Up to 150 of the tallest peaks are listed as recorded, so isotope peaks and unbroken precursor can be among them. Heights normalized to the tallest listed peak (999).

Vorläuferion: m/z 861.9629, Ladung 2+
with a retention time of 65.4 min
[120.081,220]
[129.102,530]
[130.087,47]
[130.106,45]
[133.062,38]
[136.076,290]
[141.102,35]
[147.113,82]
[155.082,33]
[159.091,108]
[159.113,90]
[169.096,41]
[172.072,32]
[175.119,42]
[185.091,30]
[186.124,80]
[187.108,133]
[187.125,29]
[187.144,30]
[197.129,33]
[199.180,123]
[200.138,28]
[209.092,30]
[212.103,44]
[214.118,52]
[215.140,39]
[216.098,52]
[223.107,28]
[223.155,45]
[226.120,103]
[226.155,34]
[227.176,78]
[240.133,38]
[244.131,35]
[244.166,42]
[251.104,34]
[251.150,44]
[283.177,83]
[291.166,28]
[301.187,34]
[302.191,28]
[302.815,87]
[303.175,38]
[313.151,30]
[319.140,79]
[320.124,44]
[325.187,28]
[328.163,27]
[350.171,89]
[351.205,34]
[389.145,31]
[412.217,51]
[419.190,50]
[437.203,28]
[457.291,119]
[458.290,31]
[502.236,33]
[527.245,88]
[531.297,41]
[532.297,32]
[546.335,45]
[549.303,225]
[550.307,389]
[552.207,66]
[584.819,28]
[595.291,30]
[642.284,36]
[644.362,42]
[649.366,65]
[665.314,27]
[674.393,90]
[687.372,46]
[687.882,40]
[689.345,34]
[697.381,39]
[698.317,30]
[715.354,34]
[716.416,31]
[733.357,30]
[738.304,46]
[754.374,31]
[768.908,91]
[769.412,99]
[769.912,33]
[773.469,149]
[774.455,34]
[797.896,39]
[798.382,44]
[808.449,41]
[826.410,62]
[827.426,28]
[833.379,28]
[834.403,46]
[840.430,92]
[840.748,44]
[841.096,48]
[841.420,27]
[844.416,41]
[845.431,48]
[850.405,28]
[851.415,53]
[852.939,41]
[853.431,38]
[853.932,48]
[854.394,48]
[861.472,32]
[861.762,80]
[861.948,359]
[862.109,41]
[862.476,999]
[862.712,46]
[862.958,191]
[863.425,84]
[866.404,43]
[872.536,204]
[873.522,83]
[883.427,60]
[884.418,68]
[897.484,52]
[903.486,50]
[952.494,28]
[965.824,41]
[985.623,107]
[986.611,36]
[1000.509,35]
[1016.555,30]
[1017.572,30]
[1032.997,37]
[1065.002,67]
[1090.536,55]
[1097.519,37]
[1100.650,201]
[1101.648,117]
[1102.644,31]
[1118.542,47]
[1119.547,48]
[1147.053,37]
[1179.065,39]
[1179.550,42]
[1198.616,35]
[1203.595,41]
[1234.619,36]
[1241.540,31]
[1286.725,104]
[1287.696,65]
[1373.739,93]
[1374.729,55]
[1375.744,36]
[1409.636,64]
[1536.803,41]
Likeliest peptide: SVYSWDIVVQRVGSK
Chance of being right: 99%
Modified residues: none | Explained intensity: 31% | Backbone bonds with an ion: 11 of 14 | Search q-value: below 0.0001 | From protein: Eukaryotic translation initiation factor 3 subunit D (Eif3d, O70194) | Organism: Mus musculus | Observed mass: 1721.911 Da
Labelled peaks: 147.113 [y1] | 291.166 [y3] | 546.335 [y5] | 674.393 [y6] | 773.469 [y7] | 872.536 [y8] | 985.623 [y9] | 1100.650 [y10] | 1286.725 [y11] | 1373.739 [y12] | 687.372 [y12²⁺] | 1536.803 [y13] | 768.908 [y13²⁺] | 187.108 [b2] | 350.171 [b3] | 437.203 [b4] | 738.304 [b6] | 129.102 [y1-H2O] | 130.087 [y1-NH3] | 169.096 [b2-H2O] | 419.190 [b4-H2O] | 833.379 [b7-H2O] | 159.113 [a2] | 226.120 [internal VGS-H2O] | 244.131 [internal VGS] | 389.145 [internal SWD] | 552.207 [internal YSWD] | 136.076 [Y immonium] | 159.091 [W immonium] | 130.106 [y1-H2O iso1] | 769.412 [y13²⁺ iso1] | 769.912 [y13²⁺ iso2] | 1101.648 [y10 iso1] | 1102.644 [y10 iso2]

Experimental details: This sample is of Mus musculus origin. Sample conditions: strain: NRAS-mutated mouse melanoma cells; material: cultured melanoma cells; medium: HAM F-12 with 10% fetal bovine serum; extract: anti-ARAF immunoprecipitation, on-bead tryptic digest. The digest was prepared with trypsin. Acquired on Q Exactive HF-X with HCD.